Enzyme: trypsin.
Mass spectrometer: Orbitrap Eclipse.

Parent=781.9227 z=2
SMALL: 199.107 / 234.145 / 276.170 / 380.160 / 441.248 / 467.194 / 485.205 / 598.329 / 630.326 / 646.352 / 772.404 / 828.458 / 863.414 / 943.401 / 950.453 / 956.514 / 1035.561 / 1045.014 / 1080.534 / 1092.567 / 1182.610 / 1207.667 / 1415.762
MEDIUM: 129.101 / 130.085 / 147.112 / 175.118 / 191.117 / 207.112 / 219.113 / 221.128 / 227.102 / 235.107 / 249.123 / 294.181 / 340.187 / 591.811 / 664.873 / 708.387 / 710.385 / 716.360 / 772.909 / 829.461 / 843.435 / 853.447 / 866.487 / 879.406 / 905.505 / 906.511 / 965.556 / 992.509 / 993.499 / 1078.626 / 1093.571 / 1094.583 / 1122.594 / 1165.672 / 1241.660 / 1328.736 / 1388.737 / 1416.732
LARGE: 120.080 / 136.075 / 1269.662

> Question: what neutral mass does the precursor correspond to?
Taking the proton mass 1.00728 off the m/z and then multiplying by 2 gives 1561.831 Da.

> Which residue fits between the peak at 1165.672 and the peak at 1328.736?
The separation is 163.064, consistent with tyrosine (Y) at residue mass 163.063.

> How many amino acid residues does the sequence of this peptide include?
13 residues long.

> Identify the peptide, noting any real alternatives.
1) FSYSIVRPTAFFK 0.99

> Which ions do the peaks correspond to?
ion	m/z
y1+	147.112
y2+	294.181
y3+	441.248
y6+	710.385
y7+	866.487
y8+	965.556
y10+	1165.672
y11+	1328.736
y11++	664.873
y12+	1415.762
y12++	708.387
b2+	235.107
b4+	485.205
b7+	853.447
b10+	1122.594
b11+	1269.662
b12+	1416.732
y1-H2O+	129.101
y1-NH3+	130.085
y2-H2O+	276.170
b3-H2O+	380.160
b4-H2O+	467.194
a2+	207.112
a11+	1241.660
a12+	1388.737
p-H2O++	772.909
int AF-CO	191.117
int PT	199.107
int AF	219.113
immonium F	120.080
immonium Y	136.075

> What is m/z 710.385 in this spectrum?
m/z 710.385 represents y6+, namely the last 6 residues (PTAFFK), charge 1+.